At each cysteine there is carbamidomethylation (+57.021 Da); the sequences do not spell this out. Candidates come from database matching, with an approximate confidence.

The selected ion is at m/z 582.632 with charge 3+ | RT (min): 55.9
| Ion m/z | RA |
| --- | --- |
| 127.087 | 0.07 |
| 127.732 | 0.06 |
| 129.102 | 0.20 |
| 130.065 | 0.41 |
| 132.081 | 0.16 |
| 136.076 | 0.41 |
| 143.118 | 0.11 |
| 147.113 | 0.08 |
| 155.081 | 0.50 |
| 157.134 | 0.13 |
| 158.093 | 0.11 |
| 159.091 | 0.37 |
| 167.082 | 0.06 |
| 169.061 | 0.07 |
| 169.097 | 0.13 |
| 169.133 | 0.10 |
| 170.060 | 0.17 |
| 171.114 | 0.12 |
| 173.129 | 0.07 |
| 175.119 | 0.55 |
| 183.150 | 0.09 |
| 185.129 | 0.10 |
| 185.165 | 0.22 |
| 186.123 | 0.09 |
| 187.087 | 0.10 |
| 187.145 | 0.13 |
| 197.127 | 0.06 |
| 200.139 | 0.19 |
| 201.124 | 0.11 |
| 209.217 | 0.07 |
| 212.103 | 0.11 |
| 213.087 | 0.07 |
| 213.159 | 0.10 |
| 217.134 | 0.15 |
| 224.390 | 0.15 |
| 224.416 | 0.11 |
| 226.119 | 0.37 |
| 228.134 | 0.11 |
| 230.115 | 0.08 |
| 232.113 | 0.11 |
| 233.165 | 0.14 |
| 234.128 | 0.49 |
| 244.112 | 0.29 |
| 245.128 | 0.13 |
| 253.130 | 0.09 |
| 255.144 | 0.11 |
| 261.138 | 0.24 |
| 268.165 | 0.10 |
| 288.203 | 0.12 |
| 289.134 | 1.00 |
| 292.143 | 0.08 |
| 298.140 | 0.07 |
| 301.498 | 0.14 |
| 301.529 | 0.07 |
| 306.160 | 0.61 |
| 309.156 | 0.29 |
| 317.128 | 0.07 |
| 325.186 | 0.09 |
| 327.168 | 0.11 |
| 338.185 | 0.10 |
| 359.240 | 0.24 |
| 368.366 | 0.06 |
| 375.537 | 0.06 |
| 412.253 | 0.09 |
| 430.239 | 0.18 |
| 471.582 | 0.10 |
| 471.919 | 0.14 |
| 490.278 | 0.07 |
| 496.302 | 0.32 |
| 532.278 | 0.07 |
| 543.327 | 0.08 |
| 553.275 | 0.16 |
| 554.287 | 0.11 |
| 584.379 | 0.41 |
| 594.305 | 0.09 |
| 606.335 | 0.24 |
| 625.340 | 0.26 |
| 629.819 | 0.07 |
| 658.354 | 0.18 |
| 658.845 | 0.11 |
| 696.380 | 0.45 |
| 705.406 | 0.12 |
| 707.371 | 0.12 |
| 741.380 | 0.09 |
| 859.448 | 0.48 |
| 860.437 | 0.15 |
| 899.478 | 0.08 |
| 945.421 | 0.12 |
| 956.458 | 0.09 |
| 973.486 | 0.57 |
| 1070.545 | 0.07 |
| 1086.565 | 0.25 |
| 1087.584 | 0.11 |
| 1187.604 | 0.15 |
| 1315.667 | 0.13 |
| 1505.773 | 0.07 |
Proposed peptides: {"WFPGATLNYAEHALR": "very high"}
Bond coverage: 13 of 14 | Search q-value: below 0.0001 | Organism: Streptomyces peucetius | Measured neutral mass: 1744.874 Da | Residues the ladder does not order: W1-F2
Fragment ions:
mz,ion
136.08,Y immonium
158.09,y1-NH3
159.09,W immonium
175.12,y1
212.10,GAT-H2O internal
226.12,PGA internal
230.12,GAT internal
288.20,y2
306.16,a2
327.17,PGAT internal
359.24,y3
471.58,y13 3+
471.92,y13 3+ M+1
496.30,y4
594.31,y10 2+
625.34,y5
629.82,y11 2+
658.35,y12 2+
696.38,y6
859.45,y7
956.46,y8-NH3
973.49,y8
1086.57,y9
1187.60,y10
1315.67,y12

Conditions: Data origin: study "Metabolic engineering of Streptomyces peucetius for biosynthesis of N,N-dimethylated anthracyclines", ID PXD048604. The biological material was derived from Streptomyces peucetius subsp. caesius. Proteins were proteolysed with trypsin. Instrument: Q Exactive HF, HCD.